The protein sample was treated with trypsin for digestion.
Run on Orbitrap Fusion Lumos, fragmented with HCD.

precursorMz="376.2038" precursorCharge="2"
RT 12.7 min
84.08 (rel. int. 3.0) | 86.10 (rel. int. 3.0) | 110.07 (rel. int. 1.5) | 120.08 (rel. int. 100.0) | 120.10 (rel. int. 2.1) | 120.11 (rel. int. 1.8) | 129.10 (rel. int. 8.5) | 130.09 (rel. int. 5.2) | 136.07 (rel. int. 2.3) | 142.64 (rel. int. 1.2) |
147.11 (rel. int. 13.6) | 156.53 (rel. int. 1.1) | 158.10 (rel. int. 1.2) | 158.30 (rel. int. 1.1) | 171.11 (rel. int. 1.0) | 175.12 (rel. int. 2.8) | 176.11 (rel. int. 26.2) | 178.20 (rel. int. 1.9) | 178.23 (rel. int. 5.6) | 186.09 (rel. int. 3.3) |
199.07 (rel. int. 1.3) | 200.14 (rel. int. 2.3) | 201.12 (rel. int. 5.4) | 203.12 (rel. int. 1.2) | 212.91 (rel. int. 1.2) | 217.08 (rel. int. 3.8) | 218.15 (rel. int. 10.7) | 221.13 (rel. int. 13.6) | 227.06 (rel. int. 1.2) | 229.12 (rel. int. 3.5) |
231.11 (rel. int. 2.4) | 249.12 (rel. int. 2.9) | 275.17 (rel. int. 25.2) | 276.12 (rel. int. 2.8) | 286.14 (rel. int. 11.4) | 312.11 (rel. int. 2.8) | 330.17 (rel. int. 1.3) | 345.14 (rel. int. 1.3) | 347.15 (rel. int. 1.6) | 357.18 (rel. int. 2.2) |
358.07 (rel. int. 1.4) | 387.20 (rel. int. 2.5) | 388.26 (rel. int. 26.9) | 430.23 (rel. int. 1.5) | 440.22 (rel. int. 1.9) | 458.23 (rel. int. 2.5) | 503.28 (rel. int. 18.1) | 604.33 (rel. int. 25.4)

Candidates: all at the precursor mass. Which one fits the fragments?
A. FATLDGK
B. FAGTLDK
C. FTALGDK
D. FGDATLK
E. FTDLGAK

The answer is FTDLGAK, option E.

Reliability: firm, 99%
Assignments: 84.08 immonium K-NH3, 86.10 immonium L/I, 120.08 immonium F, 129.10 y(1)-H2O, 130.09 y(1)-NH3, 147.11 y(1), 171.11 int. LG, 199.07 int. TD-H2O, 200.14 y(2)-H2O, 201.12 y(2)-NH3, 217.08 int. TD, 218.15 y(2), 221.13 a(2), 229.12 int. DL, 231.11 b(2)-H2O, 249.12 b(2), 275.17 y(3), 286.14 int. DLG, 330.17 int. TDL, 388.26 y(4), 503.28 y(5), 604.33 y(6)